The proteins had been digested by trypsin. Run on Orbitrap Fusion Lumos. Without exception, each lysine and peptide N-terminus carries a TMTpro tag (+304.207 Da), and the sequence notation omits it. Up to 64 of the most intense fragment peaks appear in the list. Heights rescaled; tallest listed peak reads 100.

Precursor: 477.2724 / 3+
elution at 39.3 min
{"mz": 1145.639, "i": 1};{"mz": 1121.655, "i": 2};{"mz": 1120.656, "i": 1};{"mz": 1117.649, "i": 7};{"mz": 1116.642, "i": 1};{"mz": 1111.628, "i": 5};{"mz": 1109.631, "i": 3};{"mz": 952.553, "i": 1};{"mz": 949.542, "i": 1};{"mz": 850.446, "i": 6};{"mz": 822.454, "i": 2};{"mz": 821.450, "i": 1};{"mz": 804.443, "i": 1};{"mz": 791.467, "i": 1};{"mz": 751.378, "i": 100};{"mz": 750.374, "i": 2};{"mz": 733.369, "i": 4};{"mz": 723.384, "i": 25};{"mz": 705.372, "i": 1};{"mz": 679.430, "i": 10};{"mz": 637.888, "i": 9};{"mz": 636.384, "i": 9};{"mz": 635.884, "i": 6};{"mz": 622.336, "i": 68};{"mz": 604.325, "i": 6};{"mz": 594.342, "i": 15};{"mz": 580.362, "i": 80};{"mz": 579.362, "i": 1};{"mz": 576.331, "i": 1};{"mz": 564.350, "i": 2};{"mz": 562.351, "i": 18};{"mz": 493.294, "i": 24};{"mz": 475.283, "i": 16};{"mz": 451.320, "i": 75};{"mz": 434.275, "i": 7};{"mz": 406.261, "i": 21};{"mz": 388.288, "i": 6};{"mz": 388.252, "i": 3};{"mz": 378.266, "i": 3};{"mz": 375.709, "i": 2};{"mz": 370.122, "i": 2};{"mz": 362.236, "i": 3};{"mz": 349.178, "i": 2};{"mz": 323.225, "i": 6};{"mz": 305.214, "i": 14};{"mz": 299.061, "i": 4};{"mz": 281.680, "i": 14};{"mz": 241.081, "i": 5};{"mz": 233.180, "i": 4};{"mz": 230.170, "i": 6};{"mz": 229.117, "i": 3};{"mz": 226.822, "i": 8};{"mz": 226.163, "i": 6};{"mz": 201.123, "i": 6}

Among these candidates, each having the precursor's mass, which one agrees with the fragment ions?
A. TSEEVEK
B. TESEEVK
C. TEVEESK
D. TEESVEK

Answer: A
Matched fragment ions of the b and y series: 9 for A, 6 for B, 3 for C and 7 for D.

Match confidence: very strong
Explained peaks:
- y1, 451.320
- y1++, 226.163
- y2, 580.362
- y3, 679.430
- b1, 406.261
- b2, 493.294
- b3, 622.336
- b4, 751.378
- b5, 850.446
- y2-H2O, 562.351
- y2-H2O++, 281.680
- b2-H2O, 475.283
- b3-H2O, 604.325
- b4-H2O, 733.369
- a1, 378.266
- a3, 594.342
- a4, 723.384
- a5, 822.454
- internal-EV-CO, 201.123
- internal-EV, 229.117
- intact tag, 305.214